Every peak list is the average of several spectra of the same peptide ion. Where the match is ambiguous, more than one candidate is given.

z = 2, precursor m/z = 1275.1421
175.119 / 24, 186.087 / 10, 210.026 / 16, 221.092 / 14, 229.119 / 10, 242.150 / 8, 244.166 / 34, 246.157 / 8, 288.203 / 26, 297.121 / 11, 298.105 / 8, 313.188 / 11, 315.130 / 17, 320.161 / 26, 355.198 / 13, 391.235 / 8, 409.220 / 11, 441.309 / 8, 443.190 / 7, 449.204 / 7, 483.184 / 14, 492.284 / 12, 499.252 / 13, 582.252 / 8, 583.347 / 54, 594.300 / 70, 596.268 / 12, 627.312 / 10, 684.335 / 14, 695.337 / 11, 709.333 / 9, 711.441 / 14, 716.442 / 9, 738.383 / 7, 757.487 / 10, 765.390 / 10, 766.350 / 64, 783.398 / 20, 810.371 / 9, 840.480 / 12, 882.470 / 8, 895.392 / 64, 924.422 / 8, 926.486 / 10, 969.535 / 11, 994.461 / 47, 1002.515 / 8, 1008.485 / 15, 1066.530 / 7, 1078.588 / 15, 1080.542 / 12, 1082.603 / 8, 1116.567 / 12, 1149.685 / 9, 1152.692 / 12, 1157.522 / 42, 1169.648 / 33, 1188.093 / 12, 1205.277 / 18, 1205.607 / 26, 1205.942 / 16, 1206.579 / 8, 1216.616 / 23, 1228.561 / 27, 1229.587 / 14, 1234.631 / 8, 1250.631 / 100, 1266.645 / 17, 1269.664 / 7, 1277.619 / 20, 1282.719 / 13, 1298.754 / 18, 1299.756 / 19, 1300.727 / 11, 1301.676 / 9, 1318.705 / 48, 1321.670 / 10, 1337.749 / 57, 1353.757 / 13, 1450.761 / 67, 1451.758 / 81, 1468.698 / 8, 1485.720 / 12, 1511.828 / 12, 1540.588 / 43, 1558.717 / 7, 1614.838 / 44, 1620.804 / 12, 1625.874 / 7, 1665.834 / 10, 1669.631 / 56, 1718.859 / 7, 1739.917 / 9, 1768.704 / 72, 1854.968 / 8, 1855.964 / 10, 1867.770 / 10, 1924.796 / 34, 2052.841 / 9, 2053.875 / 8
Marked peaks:
244.166  y2
583.347  y5
711.441  y6
840.480  y7
969.535  y8
1082.603  y9
1169.648  y10
1282.719  y11
1353.757  y12
1511.828  y14
1625.874  y15
1739.917  y16
1854.968  y17
221.092  b2
320.161  b3
695.337  b6
810.371  b7
924.422  b8
355.198  y3-H2O
1080.542  b20-NH3²⁺
1266.645  prec-NH3²⁺
1855.964  y17 iso1
Top candidate: YGVVEFDNNGTAISLEEKPLEPK
P(correct): 0.99
Elemental formula: C114H177N27O39
Calculated monoisotopic mass: 2548.2697 Da
Residues whose order the peaks leave open: Y1-G2, V4-F6, G10-T11, P19-E21, P22-K23

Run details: Sample organism: Escherichia coli. The peptide ions were fragmented by HCD.